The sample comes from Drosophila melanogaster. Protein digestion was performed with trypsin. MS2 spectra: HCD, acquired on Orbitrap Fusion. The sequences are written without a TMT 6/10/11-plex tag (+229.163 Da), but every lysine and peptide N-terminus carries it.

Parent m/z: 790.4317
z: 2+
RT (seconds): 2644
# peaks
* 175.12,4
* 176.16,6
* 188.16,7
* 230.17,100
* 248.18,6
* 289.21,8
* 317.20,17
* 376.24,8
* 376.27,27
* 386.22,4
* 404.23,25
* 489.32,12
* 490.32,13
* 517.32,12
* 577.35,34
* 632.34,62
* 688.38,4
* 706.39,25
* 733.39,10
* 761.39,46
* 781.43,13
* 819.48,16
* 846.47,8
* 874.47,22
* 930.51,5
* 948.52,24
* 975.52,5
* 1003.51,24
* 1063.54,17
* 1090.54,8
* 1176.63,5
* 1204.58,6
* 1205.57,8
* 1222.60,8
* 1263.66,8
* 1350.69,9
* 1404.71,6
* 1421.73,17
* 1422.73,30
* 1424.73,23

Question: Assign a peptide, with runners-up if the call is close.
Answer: SSIDEIESNK
Assignment confidence: 0.99

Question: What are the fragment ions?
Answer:
* 230.17 = whole tag
* 632.34 = b_4
* 761.39 = b_5
* 577.35 = y_3
* 376.27 = y_1
* 706.39 = y_4
* 404.23 = b_2
* 948.52 = y_6
* 1003.51 = b_7
* 874.47 = b_6
* 1063.54 = y_7
* 317.20 = b_1
* 819.48 = y_5
* 781.43 = precursor-H2O(2+)
* 490.32 = y_2
* 489.32 = a_3
* 517.32 = b_3
* 733.39 = a_5
* 289.21 = a_1
* 1263.66 = y_9
* 1090.54 = b_8
* 376.24 = a_2
* 846.47 = a_6
* 1204.58 = b_9
* 930.51 = y_6-H2O
* 975.52 = a_7
* 1176.63 = y_8
* 688.38 = y_4-H2O
* 386.22 = b_2-H2O

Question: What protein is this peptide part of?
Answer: Enoyl-CoA delta isomerase 1, mitochondrial (Dmel\CG4598, Q9VL68), residues 59 to 68.